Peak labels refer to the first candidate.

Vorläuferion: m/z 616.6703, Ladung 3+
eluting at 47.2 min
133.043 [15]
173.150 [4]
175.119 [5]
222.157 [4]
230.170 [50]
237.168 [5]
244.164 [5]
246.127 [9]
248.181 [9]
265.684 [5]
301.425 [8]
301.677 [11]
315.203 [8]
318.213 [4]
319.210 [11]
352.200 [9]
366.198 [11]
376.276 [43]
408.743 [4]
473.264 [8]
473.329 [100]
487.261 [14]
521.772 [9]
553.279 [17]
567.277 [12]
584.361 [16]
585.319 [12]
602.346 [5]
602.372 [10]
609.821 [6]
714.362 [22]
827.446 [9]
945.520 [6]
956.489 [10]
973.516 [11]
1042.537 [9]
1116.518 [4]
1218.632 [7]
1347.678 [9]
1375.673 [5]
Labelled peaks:
  133.043 immonium C(cam)
  230.170 tag ion
  237.168 y2^2
  244.164 b2^2
  301.677 b3^2
  366.198 b4^2
  376.276 y1
  473.329 y2
  487.261 b6^2
  567.277 b7^2
  584.361 y3-H2O
  585.319 b3-NH3
  602.346 b3
  602.372 y3
  714.362 b4-NH3
  827.446 b5-NH3
  945.520 a6
  956.489 b6-NH3
  973.516 b6
  1116.518 b7-NH3
  1347.678 a9
  1375.673 b9
Proposed peptides:
1. (tmt)-TRDELEC(cam)LEPK(tmt): near certain, 99%
Mods: a TMT 6/10/11-plex tag on the N-terminus, carbamidomethylation on C7 and a TMT 6/10/11-plex tag on K11; Calculated monoisotopic mass: 1846.9864 Da; Precursor error: +1.4 ppm; Share of listed intensity explained: 74%; Bond coverage: 8 of 10; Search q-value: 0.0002; Species: Mus musculus; Residues the ladder does not order: T1-R2, L5-E6

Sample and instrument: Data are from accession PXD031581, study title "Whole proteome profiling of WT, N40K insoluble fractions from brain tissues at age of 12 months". Organism: Mus musculus. Sample conditions: run type: fraction series; material: hippocampus; time: 12 months of age; extract: RIPA-insoluble fraction (8 M urea, 2% SDS); tmt mix: wild type and N40K transgenic; fraction: 25. The peptides result from digestion with trypsin. Run on Q Exactive HF, fragmented with HCD.